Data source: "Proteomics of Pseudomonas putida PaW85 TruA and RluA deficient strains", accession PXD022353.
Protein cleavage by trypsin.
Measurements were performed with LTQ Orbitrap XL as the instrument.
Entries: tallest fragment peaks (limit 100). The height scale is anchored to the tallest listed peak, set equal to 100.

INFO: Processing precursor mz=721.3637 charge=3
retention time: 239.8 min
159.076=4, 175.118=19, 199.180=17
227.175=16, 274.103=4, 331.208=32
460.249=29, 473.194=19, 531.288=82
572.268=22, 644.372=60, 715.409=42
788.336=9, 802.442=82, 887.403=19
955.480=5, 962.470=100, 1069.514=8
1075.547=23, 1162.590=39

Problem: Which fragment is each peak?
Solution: b2 at 159.076, y1 at 175.118, b3 at 274.103, y3 at 331.208, y4 at 460.249, b5 at 473.194, y5 at 531.288, b6 at 572.268, y6 at 644.372, y7 at 715.409, b8 at 788.336, y8 at 802.442, b9 at 887.403, y9 at 962.470, b11-H2O at 1069.514, y10 at 1075.547, y11 at 1162.590

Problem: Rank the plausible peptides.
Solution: SADQAVTDVLSLC(+57.02)SALAEGVR [0.99]

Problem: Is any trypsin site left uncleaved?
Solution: None.

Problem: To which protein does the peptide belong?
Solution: Tryptophan synthase alpha chain (trpA, Q88RP7), residues 245 to 265.